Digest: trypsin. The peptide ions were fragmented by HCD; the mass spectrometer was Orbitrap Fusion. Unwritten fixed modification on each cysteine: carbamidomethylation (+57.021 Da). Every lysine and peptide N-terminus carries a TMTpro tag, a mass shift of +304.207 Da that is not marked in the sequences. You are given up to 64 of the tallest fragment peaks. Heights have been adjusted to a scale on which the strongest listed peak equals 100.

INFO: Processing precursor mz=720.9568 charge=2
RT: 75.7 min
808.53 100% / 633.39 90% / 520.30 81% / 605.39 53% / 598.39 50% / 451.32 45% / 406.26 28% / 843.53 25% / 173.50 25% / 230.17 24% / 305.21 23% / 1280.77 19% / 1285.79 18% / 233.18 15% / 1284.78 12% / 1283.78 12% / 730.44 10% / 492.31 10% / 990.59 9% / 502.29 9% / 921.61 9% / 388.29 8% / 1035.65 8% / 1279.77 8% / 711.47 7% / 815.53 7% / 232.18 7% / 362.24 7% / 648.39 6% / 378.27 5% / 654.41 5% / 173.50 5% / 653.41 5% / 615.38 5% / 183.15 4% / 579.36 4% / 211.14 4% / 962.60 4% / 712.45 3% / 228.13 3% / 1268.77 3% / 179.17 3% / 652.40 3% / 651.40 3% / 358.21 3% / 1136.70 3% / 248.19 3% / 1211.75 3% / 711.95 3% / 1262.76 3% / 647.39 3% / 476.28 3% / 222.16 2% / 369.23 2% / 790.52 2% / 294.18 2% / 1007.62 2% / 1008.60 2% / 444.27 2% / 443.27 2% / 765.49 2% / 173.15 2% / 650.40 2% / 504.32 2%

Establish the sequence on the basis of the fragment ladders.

Neutral precursor mass: 1439.899 Da, from m/z 720.9568 at charge 2+.

y ladder from the C-terminus, baseline water + proton = 19.018:
y1 451.32: +432.30 = K(+304.21)
y2 598.39: +147.07 = F
y3 711.47: +113.08 = L/I
y4 808.53: +97.06 = P
y5 921.61: +113.08 = L/I
y6 1035.65: +114.04 = N
From the last y ion to the intact peptide (MH+): 405.26 = T with the terminal +304.21

With a proton (1.007) as the starting point, the b ladder from the N-terminus reads:
b1 406.26: +405.25 = T with the terminal +304.21
b2 520.30: +114.04 = N
b3 633.39: +113.09 = L/I
b4 730.44: +97.05 = P
b5 843.53: +113.09 = L/I
b6 990.59: +147.06 = F
Remainder from the last b ion to MH+ minus water: 432.31 = K(+304.21)

The matching sequence is TNLPIFK, which has a calculated mass of 1439.900 Da. Caveat: nothing in these steps tells L from I.

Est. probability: 0.99
Annotated peaks: {"808.53": "y4", "633.39": "b3", "520.30": "b2", "605.39": "a3", "598.39": "y2", "451.32": "y1", "406.26": "b1", "843.53": "b5", "305.21": "tag ion", "730.44": "b4", "492.31": "a2", "990.59": "b6", "502.29": "b2-H2O", "921.61": "y5", "1035.65": "y6", "711.47": "y3", "815.53": "a5", "378.27": "a1", "615.38": "b3-H2O", "183.15": "int. LP-CO", "211.14": "int. LP", "962.60": "a6", "712.45": "prec-NH3(2+)", "228.13": "int. NL", "358.21": "int. PIF", "711.95": "prec-H2O(2+)", "790.52": "y4-H2O"}